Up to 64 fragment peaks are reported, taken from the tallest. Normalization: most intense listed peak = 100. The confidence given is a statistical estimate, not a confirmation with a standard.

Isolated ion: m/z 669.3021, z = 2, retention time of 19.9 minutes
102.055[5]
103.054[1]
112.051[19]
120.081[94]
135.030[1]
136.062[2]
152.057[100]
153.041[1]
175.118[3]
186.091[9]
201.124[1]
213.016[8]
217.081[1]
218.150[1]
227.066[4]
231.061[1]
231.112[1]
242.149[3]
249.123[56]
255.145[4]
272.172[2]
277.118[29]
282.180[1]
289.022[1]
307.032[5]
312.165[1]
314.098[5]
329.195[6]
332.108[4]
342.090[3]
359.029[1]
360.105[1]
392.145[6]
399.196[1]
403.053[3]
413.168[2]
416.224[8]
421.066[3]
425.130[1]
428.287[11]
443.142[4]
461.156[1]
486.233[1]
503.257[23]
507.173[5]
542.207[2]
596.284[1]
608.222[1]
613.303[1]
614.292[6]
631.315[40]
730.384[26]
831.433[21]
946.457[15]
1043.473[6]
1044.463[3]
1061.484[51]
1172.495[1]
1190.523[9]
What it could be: {"FEDDTVQSSGPR": "99%"}
Modified residues: none | Calculated mass: 1336.5895 Da | Error: +0.1 ppm | Intensity explained: 70% | Backbone bonds with an ion: 11 of 11 | Protein match: Leucine-rich repeat flightless-interacting protein 1 (LRRFIP1, Q32MZ4) | Species: Homo sapiens | Order not shown by the fragments: none
Interpreted peaks:
mz,ion
102.055,Imm-E
120.081,Imm-F
175.118,y1
201.124,internal TV
217.081,internal DT
231.061,internal DD
249.123,a2
255.145,y2-NH3
272.172,y2
277.118,b2
312.165,y3-NH3
314.098,internal DDT-H2O
329.195,y3
332.108,internal DDT
342.090,internal EDD-H2O
360.105,internal EDD
392.145,b3
399.196,y4-NH3
416.224,y4
486.233,y5-NH3
503.257,y5
507.173,b4
608.222,b5
613.303,y6-H2O
614.292,y6-NH3
631.315,y6
730.384,y7
831.433,y8
946.457,y9
1043.473,y10-H2O
1044.463,y10-NH3
1061.484,y10
1190.523,y11

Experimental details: The sample originates from Homo sapiens. Sample conditions: run type: fraction series; strain: HCCLM3; material: cells; health: hepatocellular carcinoma; method: Q Exactive, data-dependent LC-MS/MS. The method of fragmentation was HCD.